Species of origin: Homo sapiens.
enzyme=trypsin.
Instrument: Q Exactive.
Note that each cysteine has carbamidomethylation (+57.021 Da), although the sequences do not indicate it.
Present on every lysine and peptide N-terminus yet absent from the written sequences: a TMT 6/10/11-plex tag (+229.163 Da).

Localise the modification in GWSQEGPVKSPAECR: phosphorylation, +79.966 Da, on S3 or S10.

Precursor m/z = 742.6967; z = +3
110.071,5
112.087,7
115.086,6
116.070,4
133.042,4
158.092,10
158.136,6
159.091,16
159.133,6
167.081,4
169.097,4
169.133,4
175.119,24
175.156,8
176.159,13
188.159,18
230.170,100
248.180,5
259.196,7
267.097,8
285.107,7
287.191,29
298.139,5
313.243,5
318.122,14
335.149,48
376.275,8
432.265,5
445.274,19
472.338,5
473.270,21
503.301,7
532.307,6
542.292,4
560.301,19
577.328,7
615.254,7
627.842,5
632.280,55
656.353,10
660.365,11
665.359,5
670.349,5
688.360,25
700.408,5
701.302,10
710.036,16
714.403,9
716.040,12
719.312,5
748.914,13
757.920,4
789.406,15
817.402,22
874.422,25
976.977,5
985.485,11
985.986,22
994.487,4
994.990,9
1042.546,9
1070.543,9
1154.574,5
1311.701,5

There is a fit between b4 at 688.360, b5 at 817.402 and b6 at 874.422 and S10, and none between b4 at 688.360, b5 at 817.402 and b6 at 874.422 and S3. The position is S10, as in GWSQEGPVKS(+79.97)PAECR.

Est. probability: 0.99
Fragment ions:
- immonium R-NH3, 112.087
- immonium C(cam), 133.042
- y1-NH3, 158.092
- immonium W, 159.091
- internal-PA, 169.097
- y1, 175.119
- cleaved tag, 230.170
- a1, 259.196
- b1, 287.191
- internal-PAE, 298.139
- y2-NH3, 318.122
- y2, 335.149
- a2, 445.274
- b2, 473.270
- a3, 532.307
- b3-H2O, 542.292
- b3, 560.301
- y5-NH3, 615.254
- y9-H3PO4++, 627.842
- y5, 632.280
- y10-H3PO4++, 656.353
- a4, 660.365
- b4-H2O, 670.349
- b4, 688.360
- y6-H3PO4, 701.302
- precursor-H3PO4+++, 710.036
- b9++, 714.403
- b10-H3PO4++, 748.914
- a5, 789.406
- b5, 817.402
- b6, 874.422
- a8, 1042.546
- b8, 1070.543
- y10-H3PO4, 1311.701